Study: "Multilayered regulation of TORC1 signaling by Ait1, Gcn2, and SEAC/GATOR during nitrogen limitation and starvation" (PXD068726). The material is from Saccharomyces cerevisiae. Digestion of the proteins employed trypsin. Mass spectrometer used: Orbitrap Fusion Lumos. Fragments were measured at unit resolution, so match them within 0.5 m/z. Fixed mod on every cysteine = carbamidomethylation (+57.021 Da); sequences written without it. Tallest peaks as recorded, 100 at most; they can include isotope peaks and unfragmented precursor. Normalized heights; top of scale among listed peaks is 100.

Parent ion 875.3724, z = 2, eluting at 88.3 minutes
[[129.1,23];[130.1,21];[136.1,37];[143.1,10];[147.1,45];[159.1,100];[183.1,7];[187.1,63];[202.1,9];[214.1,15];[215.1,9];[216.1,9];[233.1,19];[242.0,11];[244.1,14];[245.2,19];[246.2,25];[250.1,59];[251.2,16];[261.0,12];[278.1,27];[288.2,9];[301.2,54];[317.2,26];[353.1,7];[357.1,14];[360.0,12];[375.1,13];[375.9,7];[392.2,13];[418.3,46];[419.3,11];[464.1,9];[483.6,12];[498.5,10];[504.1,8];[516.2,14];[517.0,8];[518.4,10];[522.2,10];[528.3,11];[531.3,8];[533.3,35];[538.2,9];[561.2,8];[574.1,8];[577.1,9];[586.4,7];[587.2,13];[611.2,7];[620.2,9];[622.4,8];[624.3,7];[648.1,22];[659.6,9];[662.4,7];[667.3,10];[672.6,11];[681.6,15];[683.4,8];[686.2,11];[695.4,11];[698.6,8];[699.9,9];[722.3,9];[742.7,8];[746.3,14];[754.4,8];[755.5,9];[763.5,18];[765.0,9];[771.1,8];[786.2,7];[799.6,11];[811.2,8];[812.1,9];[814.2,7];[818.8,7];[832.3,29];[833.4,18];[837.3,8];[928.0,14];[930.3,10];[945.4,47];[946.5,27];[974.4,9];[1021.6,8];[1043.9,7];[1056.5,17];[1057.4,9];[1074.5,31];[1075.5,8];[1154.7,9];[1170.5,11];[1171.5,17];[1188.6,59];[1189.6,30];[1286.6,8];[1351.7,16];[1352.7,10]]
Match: SVNYNELS(ph)DDDTAVK
Confidence in the match: confident, 99%
Mods: phosphorylation on S8 | Calculated mass: 1748.7142 Da | Cleavages seen: 11 of 14 | From protein: DNA repair protein RAD16 (RAD16, P31244) | Protein's organism: Saccharomyces cerevisiae | Order not fixed by the main ion series: S1-V2, N5-E6
Marked peaks:
ion	m/z
a2	159.1
b2	187.1
y11-H3PO4	1188.6
b3	301.2
y9-H3PO4	945.4
y4	418.3
y1	147.1
immonium Y	136.1
y5	533.3
y10-H3PO4	1074.5
y11-H3PO4 M+1	1189.6
y8-H3PO4 or y14 2+	832.3
y9-H3PO4 M+1	946.5
y3	317.2
y2	246.2
y1-H2O	129.1
y7	763.5
y4 M+1	419.3
y8	930.3
y9 2+	522.2
b4	464.1
b5-NH3	561.2
y10-H3PO4 M+1	1075.5
y11	1286.6